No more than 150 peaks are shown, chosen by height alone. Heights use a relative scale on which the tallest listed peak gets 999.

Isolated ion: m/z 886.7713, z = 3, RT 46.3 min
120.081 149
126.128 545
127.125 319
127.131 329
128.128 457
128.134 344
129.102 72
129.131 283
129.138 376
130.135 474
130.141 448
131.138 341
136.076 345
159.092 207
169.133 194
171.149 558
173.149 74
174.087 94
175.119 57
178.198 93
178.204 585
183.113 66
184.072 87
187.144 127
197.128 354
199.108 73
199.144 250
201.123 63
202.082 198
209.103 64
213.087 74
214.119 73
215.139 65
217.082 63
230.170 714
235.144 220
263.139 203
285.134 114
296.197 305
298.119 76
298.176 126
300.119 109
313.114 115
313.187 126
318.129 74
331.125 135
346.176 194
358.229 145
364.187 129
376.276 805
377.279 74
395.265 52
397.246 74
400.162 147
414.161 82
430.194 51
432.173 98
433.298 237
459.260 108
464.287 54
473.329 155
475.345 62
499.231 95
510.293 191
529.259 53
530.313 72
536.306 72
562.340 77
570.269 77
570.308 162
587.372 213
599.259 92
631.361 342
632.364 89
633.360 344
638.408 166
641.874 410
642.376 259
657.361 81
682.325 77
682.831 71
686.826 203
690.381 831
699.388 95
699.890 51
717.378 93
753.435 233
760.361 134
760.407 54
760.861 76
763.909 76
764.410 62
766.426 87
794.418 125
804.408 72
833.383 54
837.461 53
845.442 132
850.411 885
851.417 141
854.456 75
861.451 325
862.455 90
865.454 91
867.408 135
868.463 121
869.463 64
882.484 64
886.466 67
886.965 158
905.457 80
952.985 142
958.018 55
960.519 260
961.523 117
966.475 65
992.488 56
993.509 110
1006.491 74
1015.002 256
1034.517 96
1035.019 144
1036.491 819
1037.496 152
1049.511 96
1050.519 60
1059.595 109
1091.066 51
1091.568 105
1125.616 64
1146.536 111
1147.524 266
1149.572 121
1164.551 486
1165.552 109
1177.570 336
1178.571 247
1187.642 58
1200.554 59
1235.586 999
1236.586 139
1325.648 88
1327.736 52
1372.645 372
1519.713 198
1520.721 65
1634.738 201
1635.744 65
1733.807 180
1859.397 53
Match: VVNSETPVVVDFHAQWC[Carbamidomethyl]GPC[Carbamidomethyl]K[TMT6plex], very high
Chemical formula: C115[13C]4H181N30[15N]O34S2
Theoretical neutral mass: 2657.2933 Da
Precursor mass error: -0.5 ppm
Matched intensity: 63%
Bonds covered: 17 of 20
Protein's organism: Mus musculus
Stretches of unproven order: S4-E5
Interpreted peaks: y1 = 376.276, y2 = 536.306, y3 = 633.360, y4 = 690.381, y5 = 850.411, y6 = 1036.491, y7 = 1164.551, y8 = 1235.586, y9 = 1372.645, y9^2 = 686.826, y10 = 1519.713, y10^2 = 760.361, y11 = 1634.738, y12 = 1733.807, y12^2 = 867.408, y14^2 = 966.475, y15^2 = 1015.002, b2 = 199.144, b3 = 313.187, b5 = 529.259, y5-NH3 = 833.383, y7-NH3 = 1147.524, y15-NH3^2 = 1006.491, a2 = 171.149, internal PV-CO = 169.133, internal NS-CO = 174.087, internal NS-H2O = 184.072, internal PV = 197.128, internal TP = 199.108, internal NS = 202.082, internal HA = 209.103, internal VN = 214.119, internal SE = 217.082, internal FH = 285.134, internal PVV = 296.197, internal TPV = 298.176, internal SET-H2O = 300.119, internal NSE-H2O = 313.114, internal SET = 318.129, internal NSE = 331.125, internal PVVV = 395.265, internal TPVV = 397.246, internal DFH = 400.162, internal VNSE = 430.194, internal NSET = 432.173, internal VDFH = 499.231, internal PVVVD = 510.293, internal PVVVDF = 657.361, imm F = 120.081, imm W = 159.092, whole tag = 230.170, tag reporter = 126.128, tag reporter = 127.125, tag reporter = 127.131, tag reporter = 128.128, tag reporter = 128.134, tag reporter = 129.131, tag reporter = 129.138, tag reporter = 130.135, tag reporter = 130.141, tag reporter = 131.138, y1 M+1 = 377.279, y10^2 M+1 = 760.861, y5 M+1 = 851.417, y6 M+1 = 1037.496, y7 M+1 = 1165.552, y8 M+1 = 1236.586, y10 M+1 = 1520.721, y11 M+1 = 1635.744

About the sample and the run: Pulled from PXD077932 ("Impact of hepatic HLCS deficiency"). The sample material stems from Mus musculus. Recorded for this sample: run type: fraction series; material: liver; genotype: Hlcs floxed; time: 24 h fasted; tmt mix: eGFP-injected control and iCre-injected Hlcs liver knockout; fraction: 1. Protease for the digest: trypsin. Peptides were fragmented with HCD and the spectra were recorded on Orbitrap Fusion Lumos.